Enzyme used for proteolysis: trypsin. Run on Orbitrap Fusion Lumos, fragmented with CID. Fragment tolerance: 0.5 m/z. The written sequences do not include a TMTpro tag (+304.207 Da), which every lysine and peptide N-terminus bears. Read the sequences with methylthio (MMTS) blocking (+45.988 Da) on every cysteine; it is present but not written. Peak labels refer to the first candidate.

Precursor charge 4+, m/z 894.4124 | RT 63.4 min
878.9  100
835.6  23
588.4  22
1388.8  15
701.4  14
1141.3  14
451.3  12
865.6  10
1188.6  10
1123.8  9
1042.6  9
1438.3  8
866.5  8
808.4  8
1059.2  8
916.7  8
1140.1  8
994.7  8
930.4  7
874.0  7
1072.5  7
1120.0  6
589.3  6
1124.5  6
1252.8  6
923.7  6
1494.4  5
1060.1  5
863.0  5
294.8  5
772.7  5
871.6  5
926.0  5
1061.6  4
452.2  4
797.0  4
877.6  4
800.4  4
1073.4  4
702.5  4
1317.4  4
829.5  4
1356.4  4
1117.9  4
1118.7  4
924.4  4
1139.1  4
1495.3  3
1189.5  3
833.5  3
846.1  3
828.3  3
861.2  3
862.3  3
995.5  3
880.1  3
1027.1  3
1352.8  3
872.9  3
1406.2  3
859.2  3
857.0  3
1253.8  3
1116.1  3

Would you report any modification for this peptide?
Yes. Mods: oxidation on M1.

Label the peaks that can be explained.
y1 +K (451.3) | y2 +H (588.4) | y2++ (294.8) | y3 +L (701.4) | y5 +AV (871.6) | y12++ (859.2) | y13++ +E (923.7) | y21+++ (916.7) | b4 (828.3) | b6 +ED (1072.5) | b12++ (865.6) | b15++ +EEE (1059.2) | b16++ +E (1123.8) | b20++ (1352.8) | b23++ +AVL (1494.4) | y2 iso1 (589.3) | y3 iso1 (702.5) | b6 iso1 (1073.4)

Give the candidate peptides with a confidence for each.
M(ox)NFDEDDREAADEEEEEEEAAVLHK [confident, 99%]

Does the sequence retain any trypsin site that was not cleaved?
1, after R8.

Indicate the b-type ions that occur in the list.
b4, b6, b12, b15, b16, b20 and b23.

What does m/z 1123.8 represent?
That's b16++ at m/z 1123.8, in other words the first 16 residues (MNFDEDDREAADEEEE), charge 2+.